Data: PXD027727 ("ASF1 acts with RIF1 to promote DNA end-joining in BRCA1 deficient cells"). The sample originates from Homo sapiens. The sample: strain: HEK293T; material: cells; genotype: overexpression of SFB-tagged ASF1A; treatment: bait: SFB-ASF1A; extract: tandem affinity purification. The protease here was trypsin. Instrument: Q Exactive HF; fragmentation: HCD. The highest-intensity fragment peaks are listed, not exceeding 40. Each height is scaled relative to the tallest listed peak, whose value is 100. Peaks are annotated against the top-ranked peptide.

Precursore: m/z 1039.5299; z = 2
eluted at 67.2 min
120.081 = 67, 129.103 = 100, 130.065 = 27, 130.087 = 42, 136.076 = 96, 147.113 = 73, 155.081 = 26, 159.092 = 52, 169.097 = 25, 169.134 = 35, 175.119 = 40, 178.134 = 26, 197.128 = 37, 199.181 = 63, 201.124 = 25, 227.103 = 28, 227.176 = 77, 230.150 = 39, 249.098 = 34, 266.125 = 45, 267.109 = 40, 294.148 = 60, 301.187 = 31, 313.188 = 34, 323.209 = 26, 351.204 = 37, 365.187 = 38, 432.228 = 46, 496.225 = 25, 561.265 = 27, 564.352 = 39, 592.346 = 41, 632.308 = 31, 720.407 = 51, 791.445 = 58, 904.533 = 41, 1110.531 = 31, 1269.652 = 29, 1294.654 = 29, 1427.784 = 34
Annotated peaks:
| m/z | ion |
|---|---|
| 147.113 | y1 +K |
| 294.148 | y2 +M(ox) |
| 365.187 | y3 +A |
| 496.225 | y4 +M |
| 227.176 | b2 +LL |
| 592.346 | b5 +VEH |
| 720.407 | b6 +Q |
| 791.445 | b7 +A |
| 904.533 | b8 +I |
| 1269.652 | b11 +SFM |
| 129.103 | y1-H2O |
| 130.087 | y1-NH3 |
| 230.150 | y2-CH4SO |
| 301.187 | y3-CH4SO |
| 432.228 | y4-CH4SO |
| 632.308 | y6-CH4SO |
| 1110.531 | y10-CH4SO |
| 1294.654 | y12-CH4SO |
| 199.181 | a2 |
| 564.352 | a5 |
| 313.188 | QAI internal |
| 120.081 | imm. F |
Top hit: LLVEHQAISFMLAEMAM(ox)K
P(correct): 95%
Mods: oxidation on M17; Monoisotopic mass: 2077.0410 Da; Bond coverage: 10 of 17; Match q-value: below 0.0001; Protein: Medium-chain specific acyl-CoA dehydrogenase, mitochondrial (ACADM, P11310); Stretches of unproven order: V3-H5, S9-M11, L12-E14